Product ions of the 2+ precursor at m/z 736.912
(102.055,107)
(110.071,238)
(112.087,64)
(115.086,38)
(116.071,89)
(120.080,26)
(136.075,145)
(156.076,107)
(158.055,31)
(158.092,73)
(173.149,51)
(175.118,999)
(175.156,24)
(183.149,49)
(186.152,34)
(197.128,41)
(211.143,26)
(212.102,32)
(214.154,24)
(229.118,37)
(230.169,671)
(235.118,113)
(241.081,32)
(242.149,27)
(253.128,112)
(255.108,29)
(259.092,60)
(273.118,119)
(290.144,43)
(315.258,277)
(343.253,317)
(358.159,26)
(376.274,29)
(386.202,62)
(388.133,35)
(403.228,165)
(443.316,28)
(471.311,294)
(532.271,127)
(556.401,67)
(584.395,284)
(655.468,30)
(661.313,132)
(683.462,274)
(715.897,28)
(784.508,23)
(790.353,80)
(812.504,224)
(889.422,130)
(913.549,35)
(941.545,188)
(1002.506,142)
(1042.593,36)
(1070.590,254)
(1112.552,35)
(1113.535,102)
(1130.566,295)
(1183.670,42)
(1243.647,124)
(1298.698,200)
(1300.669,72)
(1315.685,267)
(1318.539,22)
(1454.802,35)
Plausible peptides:
1. [+229.1629]-LQDILEEIDR - 75%
2. [+229.1629]-LQIDLEEIDR - 20%
These differ by one swap of neighbours.
Precursor neutral mass: 1471.809 Da
Interpreted peaks under the best match:
E immonium 102.055
R-NH3 immonium 112.087
y1-NH3 158.092
y1 175.118
internal-DI 229.118
intact tag 230.169
internal-EE-H2O 241.081
internal-EE 259.092
y2-NH3 273.118
y2 290.144
a1 315.258
b1 343.253
internal-EID 358.159
y3-NH3 386.202
y3 403.228
a2 443.316
b2 471.311
y4 532.271
y5 661.313
a5 784.508
b5 812.504
a6 913.549
b6 941.545
y8 1002.506
a7 1042.593
b7 1070.590
y9-H2O 1112.552
y9-NH3 1113.535
y9 1130.566
b8 1183.670
b9 1298.698

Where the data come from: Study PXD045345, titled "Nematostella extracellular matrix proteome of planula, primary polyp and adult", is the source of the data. Sample: Nematostella vectensis. Sample conditions: material: decellularized mesoglea (extracellular matrix). Enzyme: trypsin. Tandem mass spectra were obtained on Q Exactive.